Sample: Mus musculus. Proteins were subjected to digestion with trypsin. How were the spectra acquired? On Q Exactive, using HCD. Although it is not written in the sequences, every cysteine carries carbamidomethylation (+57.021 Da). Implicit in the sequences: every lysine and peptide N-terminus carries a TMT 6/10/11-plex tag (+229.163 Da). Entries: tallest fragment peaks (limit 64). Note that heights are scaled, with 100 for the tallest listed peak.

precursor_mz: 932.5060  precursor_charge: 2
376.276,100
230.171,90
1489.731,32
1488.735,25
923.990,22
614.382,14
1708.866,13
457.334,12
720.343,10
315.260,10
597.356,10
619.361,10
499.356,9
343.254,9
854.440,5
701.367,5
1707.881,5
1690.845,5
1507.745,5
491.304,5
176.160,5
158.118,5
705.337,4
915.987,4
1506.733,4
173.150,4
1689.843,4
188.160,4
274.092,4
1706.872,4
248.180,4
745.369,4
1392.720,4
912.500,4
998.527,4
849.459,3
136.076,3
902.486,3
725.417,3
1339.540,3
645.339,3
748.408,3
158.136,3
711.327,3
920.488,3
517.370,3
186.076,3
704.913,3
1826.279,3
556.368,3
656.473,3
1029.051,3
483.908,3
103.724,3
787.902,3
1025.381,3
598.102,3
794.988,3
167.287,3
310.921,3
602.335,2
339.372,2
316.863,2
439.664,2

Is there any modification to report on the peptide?
None.

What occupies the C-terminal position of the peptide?
K = lysine.

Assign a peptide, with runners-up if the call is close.
IRDQMAATEQDK
Certainty: 99%

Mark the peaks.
{"230.171": "cleaved tag", "315.260": "a1", "343.254": "b1", "376.276": "y1", "491.304": "y2", "499.356": "b2", "597.356": "b3-NH3", "602.335": "y3-NH3", "614.382": "b3", "619.361": "y3", "725.417": "b4-NH3", "748.408": "y4", "849.459": "y5", "902.486": "y6-H2O", "920.488": "y6", "923.990": "prec-NH3^2", "998.527": "b7-NH3", "1488.735": "b11", "1489.731": "b11 iso1"}

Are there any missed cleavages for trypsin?
1 missed, following R2.

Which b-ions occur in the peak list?
b1, b2, b3 and b11.

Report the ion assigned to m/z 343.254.
m/z 343.254 corresponds to b1, i.e. the first residue (I), charge 1+.

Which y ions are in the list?
y1, y2, y3, y4, y5 and y6.